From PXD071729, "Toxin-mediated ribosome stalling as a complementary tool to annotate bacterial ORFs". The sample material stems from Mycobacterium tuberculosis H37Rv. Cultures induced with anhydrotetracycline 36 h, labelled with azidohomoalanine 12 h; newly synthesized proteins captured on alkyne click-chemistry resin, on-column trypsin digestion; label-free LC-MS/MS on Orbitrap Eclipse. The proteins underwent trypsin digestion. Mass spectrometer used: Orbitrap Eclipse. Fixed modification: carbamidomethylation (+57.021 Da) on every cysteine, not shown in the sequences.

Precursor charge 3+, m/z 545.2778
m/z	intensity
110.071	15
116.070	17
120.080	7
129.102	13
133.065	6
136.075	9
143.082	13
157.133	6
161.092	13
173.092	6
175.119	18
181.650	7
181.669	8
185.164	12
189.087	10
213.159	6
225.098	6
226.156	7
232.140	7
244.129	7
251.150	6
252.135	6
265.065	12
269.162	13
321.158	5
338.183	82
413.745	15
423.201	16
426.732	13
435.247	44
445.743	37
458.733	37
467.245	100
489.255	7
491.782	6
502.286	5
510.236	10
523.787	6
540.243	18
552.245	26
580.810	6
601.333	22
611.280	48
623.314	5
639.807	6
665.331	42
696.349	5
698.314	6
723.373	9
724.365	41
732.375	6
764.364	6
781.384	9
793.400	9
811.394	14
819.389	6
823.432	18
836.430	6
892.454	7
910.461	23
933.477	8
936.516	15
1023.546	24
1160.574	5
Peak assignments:
175.119 → y1
338.183 → y2
540.243 → y4
724.365 → y6
823.432 → y7
936.516 → y8
580.810 → y10 2+
723.373 → y13 2+
189.087 → b2
611.280 → b6
698.314 → b7
811.394 → b8
910.461 → b9
1023.546 → b10
321.158 → y2-NH3
892.454 → b9-H2O
161.092 → a2
423.201 → int GDIH
110.071 → imm H
136.075 → imm Y
Sequences that fit:
  STGDIHSLVIASDYR [high, 99%]
Formula: C70H112N20O25 | Theoretical neutral mass: 1632.8107 Da | Precursor error: +0.5 ppm | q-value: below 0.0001 | Protein: Possible fatty-acid-CoA ligase FadD16 (Fatty-acid-CoA synthetase) (Fatty-acid-CoA synthase) (fadD16, I6Y4Z4) | Residues: 68-82 | Organism: Mycobacterium tuberculosis | Precursor neutral mass: 1632.812 Da